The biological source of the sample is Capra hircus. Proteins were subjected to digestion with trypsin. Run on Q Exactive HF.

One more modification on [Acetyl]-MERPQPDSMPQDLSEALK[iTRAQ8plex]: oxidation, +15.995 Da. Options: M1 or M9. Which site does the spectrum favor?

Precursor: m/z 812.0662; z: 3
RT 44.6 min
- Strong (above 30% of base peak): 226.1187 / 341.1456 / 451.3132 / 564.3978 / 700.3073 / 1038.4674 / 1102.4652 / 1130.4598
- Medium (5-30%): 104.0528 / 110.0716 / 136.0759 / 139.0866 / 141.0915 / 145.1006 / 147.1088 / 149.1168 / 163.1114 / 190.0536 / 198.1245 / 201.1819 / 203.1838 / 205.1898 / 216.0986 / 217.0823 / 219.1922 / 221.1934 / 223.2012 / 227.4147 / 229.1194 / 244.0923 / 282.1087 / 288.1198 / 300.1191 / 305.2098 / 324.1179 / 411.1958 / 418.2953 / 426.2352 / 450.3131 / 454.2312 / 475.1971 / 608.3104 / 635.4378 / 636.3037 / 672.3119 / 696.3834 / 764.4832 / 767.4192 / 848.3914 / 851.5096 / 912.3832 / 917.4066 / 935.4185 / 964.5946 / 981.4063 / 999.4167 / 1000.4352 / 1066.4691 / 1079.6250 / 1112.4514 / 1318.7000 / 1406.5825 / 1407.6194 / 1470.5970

The location is M1: [Acetyl]-M[Oxidation]ERPQPDSMPQDLSEALK[iTRAQ8plex]. The evidence from b5 at 700.3073, b7 at 912.3832 and b8 at 999.4167 fits M1 and not M9.

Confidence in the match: very strong, 99%
Peak annotations: 451.3132 y1 +K[iTRAQ8plex], 564.3978 y2 +L, 635.4378 y3 +A, 764.4832 y4 +E, 851.5096 y5 +S, 964.5946 y6 +L, 1079.6250 y7 +D, 190.0536 b1 +[Acetyl]-M[Oxidation], 475.1971 b3 +ER, 700.3073 b5 +PQ, 912.3832 b7 +PD, 999.4167 b8 +S, 1130.4598 b9 +M, 1470.5970 b12 +PQD, 411.1958 b3-CH4SO, 848.3914 b7-CH4SO, 935.4185 b8-CH4SO, 981.4063 b8-H2O, 1112.4514 b9-H2O, 672.3119 a5, 1102.4652 a9, 282.1087 internal PDS-H2O, 288.1198 internal SEA, 300.1191 internal PDS, 341.1456 internal QPD, 454.2312 internal PQDL, 104.0528 imm. M, 305.2098 tag ion